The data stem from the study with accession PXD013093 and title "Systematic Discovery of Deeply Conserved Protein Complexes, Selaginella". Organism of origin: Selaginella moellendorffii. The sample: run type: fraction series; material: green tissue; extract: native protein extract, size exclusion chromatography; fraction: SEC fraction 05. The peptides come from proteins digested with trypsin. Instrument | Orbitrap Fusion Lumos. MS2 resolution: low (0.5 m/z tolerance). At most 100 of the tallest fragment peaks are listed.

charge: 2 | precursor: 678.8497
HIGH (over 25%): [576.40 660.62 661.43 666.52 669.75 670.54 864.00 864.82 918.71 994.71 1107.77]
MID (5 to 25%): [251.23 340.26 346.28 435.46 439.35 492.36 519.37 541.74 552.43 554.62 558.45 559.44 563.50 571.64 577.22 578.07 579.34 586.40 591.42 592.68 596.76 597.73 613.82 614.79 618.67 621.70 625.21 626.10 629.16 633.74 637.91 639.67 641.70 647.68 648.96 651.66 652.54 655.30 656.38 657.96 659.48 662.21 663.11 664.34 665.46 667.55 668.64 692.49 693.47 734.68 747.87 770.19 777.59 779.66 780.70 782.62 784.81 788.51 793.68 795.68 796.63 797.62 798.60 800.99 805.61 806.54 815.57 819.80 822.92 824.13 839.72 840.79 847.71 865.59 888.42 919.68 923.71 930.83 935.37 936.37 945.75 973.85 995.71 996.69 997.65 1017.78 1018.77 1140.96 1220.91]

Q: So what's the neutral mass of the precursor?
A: 1355.685 Da, calculated as (m/z − 1.00728) × 2.

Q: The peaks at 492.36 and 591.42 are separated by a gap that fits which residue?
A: The peaks are 99.06 apart, matching valine (V) with residue mass 99.07.

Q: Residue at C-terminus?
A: It is arginine (R).

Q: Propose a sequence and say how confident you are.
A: DSHVLLTVMEGR (prob. 0.99)

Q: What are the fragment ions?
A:
m/z 492.36: y4
m/z 591.42: y5
m/z 692.49: y6
m/z 805.61: y7
m/z 918.71: y8
m/z 1017.78: y9
m/z 578.07: y10 2+
m/z 621.70: y11 2+
m/z 340.26: b3
m/z 439.35: b4
m/z 552.43: b5
m/z 665.46: b6
m/z 788.51: y7-NH3
m/z 847.71: b8-H2O
m/z 1107.77: b10-H2O
m/z 669.75: parent-H2O 2+
m/z 693.47: y6 M+1
m/z 806.54: y7 M+1
m/z 919.68: y8 M+1
m/z 1018.77: y9 M+1

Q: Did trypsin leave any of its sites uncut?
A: No.